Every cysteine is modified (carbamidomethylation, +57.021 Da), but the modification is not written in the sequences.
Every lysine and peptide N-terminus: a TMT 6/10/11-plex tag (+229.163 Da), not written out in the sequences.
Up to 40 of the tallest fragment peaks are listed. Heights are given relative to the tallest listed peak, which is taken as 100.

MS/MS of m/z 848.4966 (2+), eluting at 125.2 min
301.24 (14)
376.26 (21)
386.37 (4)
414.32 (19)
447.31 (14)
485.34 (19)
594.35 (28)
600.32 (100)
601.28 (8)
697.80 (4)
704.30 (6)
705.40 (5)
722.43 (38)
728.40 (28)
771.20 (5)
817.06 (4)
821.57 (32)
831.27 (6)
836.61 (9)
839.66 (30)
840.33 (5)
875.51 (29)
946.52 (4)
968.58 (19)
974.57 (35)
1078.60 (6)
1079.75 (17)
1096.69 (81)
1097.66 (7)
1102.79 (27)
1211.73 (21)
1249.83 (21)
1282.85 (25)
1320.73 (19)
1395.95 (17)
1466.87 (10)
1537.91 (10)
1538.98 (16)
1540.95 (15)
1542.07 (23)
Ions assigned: [(376.26, "y1+"), (447.31, "y2+"), (594.35, "y3+"), (722.43, "y4+"), (821.57, "y5+"), (968.58, "y6+"), (1096.69, "y7+"), (1211.73, "y8+"), (1282.85, "y9+"), (1395.95, "y10+"), (301.24, "b1+"), (414.32, "b2+"), (485.34, "b3+"), (600.32, "b4+"), (728.40, "b5+"), (875.51, "b6+"), (974.57, "b7+"), (1102.79, "b8+"), (1249.83, "b9+"), (1320.73, "b10+"), (704.30, "y4-H2O+"), (1078.60, "y7-H2O+"), (386.37, "a2+"), (946.52, "a7+"), (839.66, "p-H2O++"), (601.28, "b4+ M+1"), (1097.66, "y7+ M+1")]
Candidates, best first: {"ALADQFVQFAK": 0.99}
Molecular formula: C74[13C]8H128N16[15N]2O20
Monoisotopic mass: 1694.9761 Da
Mass error: +1.5 ppm
Species: Paratrimastix pyriformis

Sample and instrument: Organism of origin: Paratrimastix pyriformis. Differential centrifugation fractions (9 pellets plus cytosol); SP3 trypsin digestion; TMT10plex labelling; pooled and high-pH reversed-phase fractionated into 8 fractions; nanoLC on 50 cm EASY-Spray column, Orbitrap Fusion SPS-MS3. Sample details: material: cells; tmt channels: differential centrifugation subcellular fractions (LOPIT). Proteins were proteolysed with trypsin. Note that the data were acquired on Orbitrap Fusion with CID fragmentation. Expect fragment mass errors of up to 0.5 m/z.